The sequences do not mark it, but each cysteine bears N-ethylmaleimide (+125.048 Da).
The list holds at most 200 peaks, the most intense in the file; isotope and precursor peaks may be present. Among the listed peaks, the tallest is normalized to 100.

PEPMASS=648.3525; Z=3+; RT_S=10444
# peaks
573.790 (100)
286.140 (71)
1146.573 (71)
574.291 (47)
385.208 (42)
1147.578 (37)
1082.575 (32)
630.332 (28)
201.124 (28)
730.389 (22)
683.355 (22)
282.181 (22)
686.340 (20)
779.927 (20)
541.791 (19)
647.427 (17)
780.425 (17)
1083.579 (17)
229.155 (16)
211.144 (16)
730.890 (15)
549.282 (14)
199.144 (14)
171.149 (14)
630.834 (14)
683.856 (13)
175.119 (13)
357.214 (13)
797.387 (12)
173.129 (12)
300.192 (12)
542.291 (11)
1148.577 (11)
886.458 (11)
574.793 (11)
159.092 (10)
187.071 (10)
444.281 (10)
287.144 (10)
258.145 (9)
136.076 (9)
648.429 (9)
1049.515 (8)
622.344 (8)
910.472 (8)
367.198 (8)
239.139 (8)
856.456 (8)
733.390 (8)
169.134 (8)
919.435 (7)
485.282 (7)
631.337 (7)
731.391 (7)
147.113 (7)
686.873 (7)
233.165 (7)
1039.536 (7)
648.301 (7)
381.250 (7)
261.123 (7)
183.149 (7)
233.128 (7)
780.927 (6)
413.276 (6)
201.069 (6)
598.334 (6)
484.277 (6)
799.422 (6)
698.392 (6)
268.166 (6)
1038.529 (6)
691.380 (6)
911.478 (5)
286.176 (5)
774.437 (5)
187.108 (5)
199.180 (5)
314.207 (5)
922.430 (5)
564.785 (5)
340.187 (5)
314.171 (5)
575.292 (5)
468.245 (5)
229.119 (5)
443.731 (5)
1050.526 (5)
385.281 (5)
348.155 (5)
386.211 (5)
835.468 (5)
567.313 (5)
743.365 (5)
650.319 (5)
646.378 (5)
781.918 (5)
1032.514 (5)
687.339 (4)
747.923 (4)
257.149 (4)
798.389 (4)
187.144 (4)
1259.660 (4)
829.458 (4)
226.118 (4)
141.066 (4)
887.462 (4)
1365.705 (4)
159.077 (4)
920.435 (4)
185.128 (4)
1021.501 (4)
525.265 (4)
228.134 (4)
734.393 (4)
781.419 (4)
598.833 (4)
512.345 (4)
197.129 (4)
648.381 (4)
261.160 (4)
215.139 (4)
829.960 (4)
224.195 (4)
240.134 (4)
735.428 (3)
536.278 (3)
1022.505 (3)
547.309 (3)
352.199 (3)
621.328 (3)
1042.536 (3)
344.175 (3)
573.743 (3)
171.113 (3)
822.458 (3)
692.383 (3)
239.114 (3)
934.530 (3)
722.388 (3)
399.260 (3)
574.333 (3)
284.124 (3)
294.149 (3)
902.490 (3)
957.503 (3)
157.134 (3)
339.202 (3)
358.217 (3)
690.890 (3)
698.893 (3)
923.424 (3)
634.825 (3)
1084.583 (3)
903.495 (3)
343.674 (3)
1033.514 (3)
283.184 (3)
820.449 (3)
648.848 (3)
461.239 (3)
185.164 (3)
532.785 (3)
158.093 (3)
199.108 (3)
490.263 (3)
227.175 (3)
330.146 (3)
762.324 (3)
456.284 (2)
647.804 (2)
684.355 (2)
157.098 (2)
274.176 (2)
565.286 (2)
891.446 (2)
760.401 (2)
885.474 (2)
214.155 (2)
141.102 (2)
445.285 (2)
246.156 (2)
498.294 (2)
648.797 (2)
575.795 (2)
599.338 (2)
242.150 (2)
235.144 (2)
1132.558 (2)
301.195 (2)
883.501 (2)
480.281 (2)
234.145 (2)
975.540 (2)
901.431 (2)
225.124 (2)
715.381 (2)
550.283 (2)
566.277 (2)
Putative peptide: ADVVVSLLPYSLHGM(+15.99)VAR, probability 99%
Theoretical neutral mass: 1942.0346 Da
Error: +0.5 ppm
Bonds covered: 14 of 17
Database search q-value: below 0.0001
Order not shown by the fragments: A1-D2, G14-V16
Annotation: 573.79 -> y10++ | 286.14 -> b3 | 1146.57 -> y10 | 574.29 -> y10++ 13C | 385.21 -> b4 | 1147.58 -> y10 13C | 1082.58 -> y10-CH4SO | 630.33 -> y11++ | 201.12 -> int(SL) | 730.39 -> y13++ | 282.18 -> int(VSL-H2O) | 686.34 -> y6 | 779.93 -> y14++ | 541.79 -> y10-CH4SO++ | 780.43 -> y14++ 13C | 1083.58 -> y10-CH4SO 13C | 211.14 -> int(LP) | 730.89 -> y13++ 13C | 549.28 -> y5 | 199.14 -> int(VV) | 171.15 -> int(VV-CO) | 630.83 -> y11++ 13C | 175.12 -> y1 | 357.21 -> a4 | 173.13 -> int(SL-CO) | 300.19 -> int(VSL) | 542.29 -> y10-CH4SO++ 13C | 1148.58 -> y10 13C2 | 886.46 -> y8 | 574.79 -> y10++ 13C2 | 187.07 -> b2 | 287.14 -> b3 13C | 258.15 -> a3 | 136.08 -> imm(Y) | 1049.52 -> y9 | 622.34 -> y6-CH4SO | 367.20 -> b4-H2O | 485.28 -> y5-CH4SO | 631.34 -> y11++ 13C2 | 731.39 -> y13++ 13C2 | 686.87 -> y12++ | 261.12 -> int(PY) | 183.15 -> int(LP-CO) | 233.13 -> int(PY-CO) | 780.93 -> y14++ 13C2 | 413.28 -> int(VSLL) | 598.33 -> y11-CH4SO++ | 484.28 -> b5 | 799.42 -> y7 | 698.39 -> y13-CH4SO++ | 268.17 -> int(VVS-H2O) | 286.18 -> int(VVS) | 187.11 -> int(VS) | 199.18 -> int(LL-CO) | 314.21 -> int(SLL) | 564.79 -> y10-H2O++ | 314.17 -> int(DVV) | 575.29 -> y10++ 13C3 | 443.73 -> y8++ | 1050.53 -> y9 13C | 348.16 -> int(PYS) | 386.21 -> b4 13C | 687.34 -> y6 13C | 747.92 -> y14-CH4SO++ | 1259.66 -> y11 | 829.46 -> y15++ | 887.46 -> y8 13C | 159.08 -> a2 | 525.27 -> y9++ | 598.83 -> y11-CH4SO++ 13C | 829.96 -> y15++ 13C | 735.43 -> y7-CH4SO | 621.33 -> y11-H2O++ | 171.11 -> int(VA) | 822.46 -> y8-CH4SO | 399.26 -> int(VVSL) | 358.22 -> a4 13C | 698.89 -> y13-CH4SO++ 13C | 1084.58 -> y10-CH4SO 13C2 | 343.67 -> y6++ | 283.18 -> int(VSL-H2O) 13C | 820.45 -> y15-H2O++ | 461.24 -> int(LPYS) | 158.09 -> y1-NH3 | 227.18 -> int(LL) | 330.15 -> int(PYS-H2O) | 456.28 -> a5 | 565.29 -> y10-H2O++ 13C | 246.16 -> y2 | 599.34 -> y11-CH4SO++ 13C2 | 301.20 -> int(VSL) 13C | 550.28 -> y5 13C
Another precursor seems to contribute: THLPELCLPVPSDKEHIDPLSK (4+, m/z 649.09): 147.11 -> y1 | 234.15 -> y2 | 239.11 -> b2 | 352.20 -> b3 | 444.28 -> y4 | 691.38 -> b6 | 919.44 -> b7 | 1032.51 -> b8 | 1365.71 -> y12

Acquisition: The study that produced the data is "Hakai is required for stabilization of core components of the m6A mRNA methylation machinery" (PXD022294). Sample origin: Drosophila melanogaster. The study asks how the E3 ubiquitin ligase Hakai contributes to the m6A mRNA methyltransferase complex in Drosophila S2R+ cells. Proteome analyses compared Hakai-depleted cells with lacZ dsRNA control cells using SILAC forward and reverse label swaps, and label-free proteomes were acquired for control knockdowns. Recorded for this sample: strain: S2R+; material: cells; genotype: control knockdown (lacZ dsRNA). Protein digestion was performed with trypsin. Fragment spectra were generated by HCD and measured on Q Exactive Plus.